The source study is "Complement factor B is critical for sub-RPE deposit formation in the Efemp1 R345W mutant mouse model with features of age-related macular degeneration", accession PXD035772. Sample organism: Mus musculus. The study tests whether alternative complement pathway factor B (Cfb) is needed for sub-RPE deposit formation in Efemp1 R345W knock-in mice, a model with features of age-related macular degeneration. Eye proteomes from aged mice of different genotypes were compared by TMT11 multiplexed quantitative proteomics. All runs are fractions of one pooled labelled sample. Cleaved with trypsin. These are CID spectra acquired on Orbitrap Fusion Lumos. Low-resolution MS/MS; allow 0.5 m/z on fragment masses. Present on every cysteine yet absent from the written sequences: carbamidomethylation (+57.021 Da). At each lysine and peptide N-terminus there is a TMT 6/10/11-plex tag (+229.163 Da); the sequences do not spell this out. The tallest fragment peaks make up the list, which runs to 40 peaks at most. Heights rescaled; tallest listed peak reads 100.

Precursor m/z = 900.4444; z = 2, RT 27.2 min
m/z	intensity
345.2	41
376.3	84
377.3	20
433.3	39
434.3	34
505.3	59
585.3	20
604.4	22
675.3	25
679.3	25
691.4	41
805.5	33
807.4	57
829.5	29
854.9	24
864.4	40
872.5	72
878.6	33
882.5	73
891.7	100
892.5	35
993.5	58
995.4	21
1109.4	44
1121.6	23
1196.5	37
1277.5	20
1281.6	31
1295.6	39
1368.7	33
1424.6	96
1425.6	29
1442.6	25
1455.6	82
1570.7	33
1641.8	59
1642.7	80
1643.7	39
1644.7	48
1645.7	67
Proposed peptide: DSSCQTSNSVEK
Confidence in the match: 99%
Monoisotopic mass: 1798.8773 Da | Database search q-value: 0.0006 | From protein: Breast carcinoma-amplified sequence 1 homolog (Bcas1, Q80YN3) | Residues: 511-522 | Species: Mus musculus | Order not shown by the fragments: none
Peak labels: 891.7 precursor-H2O++, 1424.6 b11, 376.3 y1, 1455.6 y11, 505.3 y2, 993.5 y7, 807.4 b5, 1109.4 b8, 691.4 y4, 345.2 b1, 1295.6 b10, 1196.5 b9, 892.5 y6, 805.5 y5, 1368.7 y10, 1281.6 y9, 1425.6 b11 M+1, 679.3 b4, 1121.6 y8, 604.4 y3, 995.4 b7, 377.3 y1 M+1, 1277.5 b10-H2O